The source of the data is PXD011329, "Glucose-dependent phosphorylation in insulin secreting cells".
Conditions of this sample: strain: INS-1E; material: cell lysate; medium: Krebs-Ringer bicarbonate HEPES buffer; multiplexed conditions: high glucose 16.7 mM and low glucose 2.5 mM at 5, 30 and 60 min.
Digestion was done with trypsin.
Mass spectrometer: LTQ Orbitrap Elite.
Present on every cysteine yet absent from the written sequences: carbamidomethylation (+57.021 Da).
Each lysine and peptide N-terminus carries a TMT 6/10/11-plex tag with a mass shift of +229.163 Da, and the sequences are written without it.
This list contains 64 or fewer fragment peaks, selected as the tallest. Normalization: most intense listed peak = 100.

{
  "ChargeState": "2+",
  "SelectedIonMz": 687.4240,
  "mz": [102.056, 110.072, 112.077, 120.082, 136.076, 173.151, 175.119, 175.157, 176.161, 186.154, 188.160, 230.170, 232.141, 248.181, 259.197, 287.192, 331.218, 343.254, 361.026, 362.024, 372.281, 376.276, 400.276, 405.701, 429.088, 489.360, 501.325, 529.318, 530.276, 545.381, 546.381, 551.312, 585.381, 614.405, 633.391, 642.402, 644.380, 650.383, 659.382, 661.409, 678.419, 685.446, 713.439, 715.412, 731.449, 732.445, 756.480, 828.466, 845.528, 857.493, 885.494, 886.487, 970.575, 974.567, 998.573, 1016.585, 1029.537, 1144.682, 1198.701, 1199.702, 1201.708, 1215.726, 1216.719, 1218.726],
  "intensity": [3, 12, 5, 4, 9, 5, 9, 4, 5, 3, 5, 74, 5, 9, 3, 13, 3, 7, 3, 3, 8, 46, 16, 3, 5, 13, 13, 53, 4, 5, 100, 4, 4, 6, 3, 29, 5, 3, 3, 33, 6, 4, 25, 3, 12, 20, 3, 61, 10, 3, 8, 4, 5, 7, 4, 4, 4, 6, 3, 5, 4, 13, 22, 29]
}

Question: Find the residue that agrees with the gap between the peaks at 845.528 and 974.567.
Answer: The peaks are 129.039 apart, matching glutamate (E) with residue mass 129.043.

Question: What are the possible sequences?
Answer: GLELAN[Deamidated]GIK
Est. probability: 99%

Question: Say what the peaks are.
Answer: 546.381 y3+, 230.170 whole tag, 828.466 b6+, 529.318 b3+, 376.276 y1+, 661.409 y4+, 642.402 b4+, 713.439 b5+, 732.445 y5+, 400.276 b2+, 287.192 b1+, 501.325 a3+, 489.360 y2+, 845.528 y6+, 885.494 b7+, 372.281 a2+, 974.567 y7+, 614.405 a4+, 678.419 precursor-H2O++, 970.575 a8+, 644.380 y4-NH3+, 998.573 b8+, 685.446 a5+, 259.197 a1+, 857.493 a7+, 102.056 imm. E, 715.412 y5-NH3+

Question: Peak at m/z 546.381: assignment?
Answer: The identity of the m/z 546.381 peak is y3+: the last 3 residues (GIK), charge 1+.

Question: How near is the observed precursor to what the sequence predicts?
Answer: Computed m/z 687.4239, giving +0.2 ppm error.